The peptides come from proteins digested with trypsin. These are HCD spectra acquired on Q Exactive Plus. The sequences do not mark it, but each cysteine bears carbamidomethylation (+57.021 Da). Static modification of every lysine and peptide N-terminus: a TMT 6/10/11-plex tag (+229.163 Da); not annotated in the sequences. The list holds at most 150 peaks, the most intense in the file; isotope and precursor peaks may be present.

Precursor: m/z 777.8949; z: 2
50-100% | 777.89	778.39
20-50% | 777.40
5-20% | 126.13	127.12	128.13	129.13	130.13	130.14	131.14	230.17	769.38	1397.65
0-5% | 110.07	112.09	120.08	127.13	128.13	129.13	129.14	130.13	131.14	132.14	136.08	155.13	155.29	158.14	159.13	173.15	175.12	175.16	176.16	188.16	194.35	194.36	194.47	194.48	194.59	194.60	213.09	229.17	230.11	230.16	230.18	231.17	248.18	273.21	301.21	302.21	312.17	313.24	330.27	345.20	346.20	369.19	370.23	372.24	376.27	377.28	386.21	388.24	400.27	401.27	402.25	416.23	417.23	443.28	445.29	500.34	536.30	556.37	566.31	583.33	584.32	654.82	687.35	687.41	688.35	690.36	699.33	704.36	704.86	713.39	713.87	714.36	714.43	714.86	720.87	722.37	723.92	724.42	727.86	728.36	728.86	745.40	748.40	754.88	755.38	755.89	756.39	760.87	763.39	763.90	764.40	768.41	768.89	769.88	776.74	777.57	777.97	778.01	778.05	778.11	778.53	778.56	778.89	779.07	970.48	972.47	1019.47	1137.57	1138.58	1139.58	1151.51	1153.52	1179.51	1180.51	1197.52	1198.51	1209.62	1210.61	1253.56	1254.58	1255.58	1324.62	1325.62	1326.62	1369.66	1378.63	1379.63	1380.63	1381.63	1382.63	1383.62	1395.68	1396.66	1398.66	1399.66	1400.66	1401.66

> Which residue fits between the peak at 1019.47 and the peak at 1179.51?
The residue mass of cysteine (C) with carbamidomethylation is 160.03, which matches the gap of 160.04.

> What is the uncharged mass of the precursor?
1553.775 Da, calculated as (m/z − 1.00728) × 2.

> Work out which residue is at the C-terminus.
K, lysine.

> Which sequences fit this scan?
ATWGCVDCK (prob. 0.85)

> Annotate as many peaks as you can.
ion	m/z
reporter ion	126.13
reporter ion	127.12
reporter ion	127.13
reporter ion	128.13
reporter ion	128.13
reporter ion	129.13
reporter ion	129.13
reporter ion	129.14
reporter ion	130.13
reporter ion	130.13
reporter ion	130.14
reporter ion	131.14
reporter ion	131.14
reporter ion iso1	132.14
intact tag	230.17
intact tag iso1	231.17
a1	273.21
b1	301.21
b1 iso1	302.21
y1	376.27
y1 iso1	377.28
b2	402.25
y2	536.30
parent-H2O(2+)	768.89
parent-NH3(2+)	769.38
parent-NH3(2+) iso1	769.88
parent(2+)	777.89
b7	1019.47
a8	1151.51
y7	1153.52
b8	1179.51
b8 iso1	1180.51
y8	1254.58
y8 iso1	1255.58
Likely co-fragmented peptide: DAPAGGSWPVGPGR/2 at m/z 776.91, with y1 175.12, y4 386.21, b2 416.23, b4 584.32, y7 768.41, y12 1137.57